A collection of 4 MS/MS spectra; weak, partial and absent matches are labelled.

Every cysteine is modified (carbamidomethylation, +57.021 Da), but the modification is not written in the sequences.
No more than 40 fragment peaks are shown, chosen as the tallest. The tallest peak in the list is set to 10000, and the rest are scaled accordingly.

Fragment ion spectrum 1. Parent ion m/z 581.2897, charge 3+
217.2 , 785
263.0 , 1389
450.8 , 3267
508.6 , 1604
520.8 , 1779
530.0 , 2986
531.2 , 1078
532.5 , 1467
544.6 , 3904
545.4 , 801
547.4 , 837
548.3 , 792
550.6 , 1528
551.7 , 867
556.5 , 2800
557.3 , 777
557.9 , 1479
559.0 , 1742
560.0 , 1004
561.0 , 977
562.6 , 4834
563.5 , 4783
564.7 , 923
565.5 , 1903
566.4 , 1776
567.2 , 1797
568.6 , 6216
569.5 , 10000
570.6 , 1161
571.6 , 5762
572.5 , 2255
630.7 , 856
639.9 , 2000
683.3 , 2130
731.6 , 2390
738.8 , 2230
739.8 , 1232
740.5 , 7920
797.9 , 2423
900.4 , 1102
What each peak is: 639.9 is y12^2, 683.3 is y13^2, 740.5 is y14^2, 797.9 is y15^2, 263.0 is b2, 568.6 is b11^2, 731.6 is y14-H2O^2
ID: FDNSTLGTPTTHVSMK[+6.0201] (fairly confident, 90%)
Bonds covered: 5 of 15; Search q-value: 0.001; From protein: General negative regulator of transcription subunit 5 (NOT5, Q12514); Precursor neutral mass: 1740.847 Da

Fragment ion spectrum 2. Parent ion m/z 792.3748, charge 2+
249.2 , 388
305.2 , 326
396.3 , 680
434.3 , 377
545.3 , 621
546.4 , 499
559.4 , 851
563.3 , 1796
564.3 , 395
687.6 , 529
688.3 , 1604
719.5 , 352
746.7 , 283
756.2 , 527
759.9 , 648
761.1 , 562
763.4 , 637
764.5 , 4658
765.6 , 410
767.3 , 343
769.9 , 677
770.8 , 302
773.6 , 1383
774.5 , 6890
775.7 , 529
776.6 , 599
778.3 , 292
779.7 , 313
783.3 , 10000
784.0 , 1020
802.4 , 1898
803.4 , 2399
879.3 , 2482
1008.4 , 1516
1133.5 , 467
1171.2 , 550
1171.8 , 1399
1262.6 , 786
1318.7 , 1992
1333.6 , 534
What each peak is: 764.5 is y7, 879.3 is y8, 1008.4 is y9, 1171.8 is y10, 1318.7 is y11, 719.5 is y12-H2O^2, 249.2 is b2-NH3, 396.3 is b3-NH3, 559.4 is b4-NH3, 688.3 is b5-NH3, 802.4 is b6-H2O, 803.4 is b6-NH3, 783.3 is precursor-H2O^2, 765.6 is y7 13C
ID: QHFYEDPNLEASK[+6.0201] (fairly confident, 90%)
Bonds covered: 5 of 12; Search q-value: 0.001; From protein: Midasin (MDN1, Q12019); Precursor neutral mass: 1582.735 Da

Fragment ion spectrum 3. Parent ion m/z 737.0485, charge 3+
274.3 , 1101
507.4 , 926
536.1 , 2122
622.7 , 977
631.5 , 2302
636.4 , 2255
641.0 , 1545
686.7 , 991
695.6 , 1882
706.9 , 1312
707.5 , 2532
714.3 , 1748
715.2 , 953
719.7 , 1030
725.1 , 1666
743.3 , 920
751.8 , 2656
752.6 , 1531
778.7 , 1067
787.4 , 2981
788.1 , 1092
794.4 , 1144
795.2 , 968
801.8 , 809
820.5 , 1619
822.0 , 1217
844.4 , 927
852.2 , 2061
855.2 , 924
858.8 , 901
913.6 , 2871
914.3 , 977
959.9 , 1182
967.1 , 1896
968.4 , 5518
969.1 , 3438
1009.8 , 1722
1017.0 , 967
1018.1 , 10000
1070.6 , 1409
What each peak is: 507.4 is y4, 636.4 is y5, 707.5 is y6, 820.5 is y7, 801.8 is y14^2, 631.5 is b12^2, 695.6 is b13^2, 751.8 is b14^2, 787.4 is b15^2, 852.2 is b16^2, 778.7 is b15-H2O^2
ID: HVSGPEPNNSEIQIAENLVR[+6.0201] (fairly confident, 90%)
Bonds covered: 6 of 19; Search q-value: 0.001; From protein: Uncharacterized protein ANR2 (ANR2, P36090); Precursor neutral mass: 2208.124 Da

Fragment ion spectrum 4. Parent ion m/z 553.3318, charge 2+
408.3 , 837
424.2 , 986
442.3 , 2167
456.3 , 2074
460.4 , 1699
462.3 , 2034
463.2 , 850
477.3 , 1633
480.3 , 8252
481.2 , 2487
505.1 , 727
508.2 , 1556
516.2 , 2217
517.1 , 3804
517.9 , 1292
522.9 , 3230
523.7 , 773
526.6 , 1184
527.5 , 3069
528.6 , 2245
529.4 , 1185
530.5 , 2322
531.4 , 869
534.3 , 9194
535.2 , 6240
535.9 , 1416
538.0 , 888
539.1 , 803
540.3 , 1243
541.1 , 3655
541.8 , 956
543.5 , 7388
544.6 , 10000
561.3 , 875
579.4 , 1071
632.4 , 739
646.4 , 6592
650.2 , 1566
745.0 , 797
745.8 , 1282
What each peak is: 462.3 is y4, 646.4 is y6, 745.8 is y7, 460.4 is b5, 442.3 is b5-H2O, 544.6 is precursor-H2O^2, 463.2 is y4 13C
ID: SDGTVLAPIVK[+6.0201] (tentative, 45%)
Precursor neutral mass: 1104.649 Da

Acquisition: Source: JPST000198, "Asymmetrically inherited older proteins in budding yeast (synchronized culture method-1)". The sample analysed here came from Saccharomyces cerevisiae. Peptides were generated by digestion with trypsin. Data were collected on LTQ Orbitrap. Fragment tolerance: 0.5 m/z.